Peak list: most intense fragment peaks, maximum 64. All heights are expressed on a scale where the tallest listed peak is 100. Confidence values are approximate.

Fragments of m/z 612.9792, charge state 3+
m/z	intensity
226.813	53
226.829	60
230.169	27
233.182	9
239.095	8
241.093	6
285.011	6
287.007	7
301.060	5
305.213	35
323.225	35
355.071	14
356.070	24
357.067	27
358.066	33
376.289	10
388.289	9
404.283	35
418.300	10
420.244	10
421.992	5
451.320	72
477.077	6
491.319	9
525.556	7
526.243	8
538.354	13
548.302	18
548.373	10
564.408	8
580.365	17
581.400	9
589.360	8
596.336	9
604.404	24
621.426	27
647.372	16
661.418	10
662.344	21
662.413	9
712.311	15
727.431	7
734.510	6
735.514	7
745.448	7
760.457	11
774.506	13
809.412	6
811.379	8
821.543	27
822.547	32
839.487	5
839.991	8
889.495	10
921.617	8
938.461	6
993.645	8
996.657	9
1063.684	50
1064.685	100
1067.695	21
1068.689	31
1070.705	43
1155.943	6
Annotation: {"y4": 526.243, "y6": 712.311, "y7": 811.379, "b1": 420.244, "b2": 548.302, "b3": 647.372, "b4": 760.457, "b5": 889.495, "cleaved tag": 305.213}
Peptide: [+304.2071]-DQVIEHVADMYGR
Probability correct: 90%
Also possible: none close
Modified residues: a TMTpro tag on the N-terminus
Chemical formula: C73[13C]7H126N20[15N]2O25S
Theoretical neutral mass: 1835.9161 Da
Share of listed intensity explained: 11%
Precursor neutral mass: 1835.916 Da
Residues whose order the peaks leave open: A8-D9, M10-R13

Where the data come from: The protein sample was treated with trypsin for digestion. Run on Orbitrap Fusion Lumos.